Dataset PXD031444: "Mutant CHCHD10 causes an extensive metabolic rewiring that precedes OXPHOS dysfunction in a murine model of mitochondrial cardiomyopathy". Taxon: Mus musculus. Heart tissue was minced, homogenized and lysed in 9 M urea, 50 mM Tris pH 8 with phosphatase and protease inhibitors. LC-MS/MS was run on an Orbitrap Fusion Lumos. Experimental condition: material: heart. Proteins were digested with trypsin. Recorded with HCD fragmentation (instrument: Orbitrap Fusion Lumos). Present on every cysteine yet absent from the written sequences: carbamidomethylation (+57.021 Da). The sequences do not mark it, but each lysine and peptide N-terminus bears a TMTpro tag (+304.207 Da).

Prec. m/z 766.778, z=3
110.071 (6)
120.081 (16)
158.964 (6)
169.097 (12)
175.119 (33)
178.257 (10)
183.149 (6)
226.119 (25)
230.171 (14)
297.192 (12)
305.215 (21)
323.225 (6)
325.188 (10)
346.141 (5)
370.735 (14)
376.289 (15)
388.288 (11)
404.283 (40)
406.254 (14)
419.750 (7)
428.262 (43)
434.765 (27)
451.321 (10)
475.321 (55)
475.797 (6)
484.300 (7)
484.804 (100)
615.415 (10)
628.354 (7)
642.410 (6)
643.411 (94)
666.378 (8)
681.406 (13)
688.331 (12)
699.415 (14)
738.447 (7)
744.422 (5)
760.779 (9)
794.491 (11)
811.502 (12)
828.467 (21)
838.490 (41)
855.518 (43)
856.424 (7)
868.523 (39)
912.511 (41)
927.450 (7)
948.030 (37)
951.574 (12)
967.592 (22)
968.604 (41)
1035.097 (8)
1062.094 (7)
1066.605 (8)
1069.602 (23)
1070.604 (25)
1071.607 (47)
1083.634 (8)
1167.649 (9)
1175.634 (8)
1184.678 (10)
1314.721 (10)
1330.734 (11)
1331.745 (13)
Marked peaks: 120.08 [imm. F], 169.10 [int. AP], 175.12 [y1], 226.12 [int. PAG], 305.22 [whole tag], 325.19 [int. PAGV], 376.29 [a1], 404.28 [b1], 419.75 [y7-NH3++], 428.26 [y7++], 475.32 [b2], 475.80 [y8-H2O++], 484.80 [y8++], 615.42 [a4], 628.35 [y5-NH3], 643.41 [b4], 666.38 [y11++], 681.41 [int. PISNIR], 744.42 [y13++], 760.78 [p-H2O+++], 811.50 [b6], 828.47 [y15++], 838.49 [y7-NH3], 855.52 [y7], 868.52 [b7], 912.51 [y17++], 948.03 [y18++], 951.57 [y8-NH3], 967.59 [b8], 968.60 [y8], 1066.61 [y9-NH3], 1083.63 [y9], 1167.65 [y10-NH3], 1184.68 [y10], 1314.72 [y11-NH3], 1330.73 [b11], 1331.75 [y11]
Peptide: VAPAPAGVFTDIPISNIRR, 0.99
PTMs: only the fixed ones | Intensity explained: 73% | Bonds covered: 11 of 18 | Species: Mus musculus